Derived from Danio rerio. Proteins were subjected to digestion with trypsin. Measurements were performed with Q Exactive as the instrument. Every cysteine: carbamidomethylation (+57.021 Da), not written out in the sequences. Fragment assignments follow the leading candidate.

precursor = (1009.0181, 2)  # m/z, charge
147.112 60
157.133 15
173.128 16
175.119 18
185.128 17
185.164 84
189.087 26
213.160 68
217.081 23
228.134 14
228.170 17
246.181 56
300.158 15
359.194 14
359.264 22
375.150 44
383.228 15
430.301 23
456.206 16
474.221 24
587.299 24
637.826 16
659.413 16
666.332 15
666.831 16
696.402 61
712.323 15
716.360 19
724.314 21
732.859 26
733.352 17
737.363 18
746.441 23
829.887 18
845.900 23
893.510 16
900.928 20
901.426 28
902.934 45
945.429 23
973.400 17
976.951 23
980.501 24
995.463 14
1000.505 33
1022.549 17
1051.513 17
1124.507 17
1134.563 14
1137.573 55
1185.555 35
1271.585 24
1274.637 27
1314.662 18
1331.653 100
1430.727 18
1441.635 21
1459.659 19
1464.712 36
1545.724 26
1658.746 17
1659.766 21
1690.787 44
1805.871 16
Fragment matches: 147.112 = y1 +K, 246.181 = y2 +V, 359.264 = y3 +L, 430.301 = y4 +A, 659.413 = y6 +TQ, 746.441 = y7 +S, 893.510 = y8 +F, 1022.549 = y9 +E, 1137.573 = y10 +D, 1274.637 = y11 +H, 637.826 = y11 2+, 1331.653 = y12 +G, 666.332 = y12 2+, 1430.727 = y13 +V, 1545.724 = y14 +D, 902.934 = y17 2+ +STA, 213.160 = b2 +IV, 587.299 = b6, 995.463 = b10, 1124.507 = b11 +E, 1271.585 = b12 +F, 1459.659 = b14 +ST, 1658.746 = b16 +QA, 829.887 = b16 2+, 228.170 = y2-H2O, 383.228 = b4-H2O, 1441.635 = b14-H2O, 185.164 = a2, 1000.505 = precursor-NH3 2+, 157.133 = internal AL-CO, 185.128 = internal AL, 189.087 = internal ST, 359.194 = internal VSTA, 375.150 = internal STAD, 666.831 = y12 2+ isotope
Candidates, best first: {"IVSTADVGHDEFSTQALVK": "99%"}
PTMs: none; Formula: C88H141N23O31; Error: +2.6 ppm; Matched intensity: 61%; Protein match: Spectrin beta chain (sptbn1, A0AB13A3L2); Organism: Danio rerio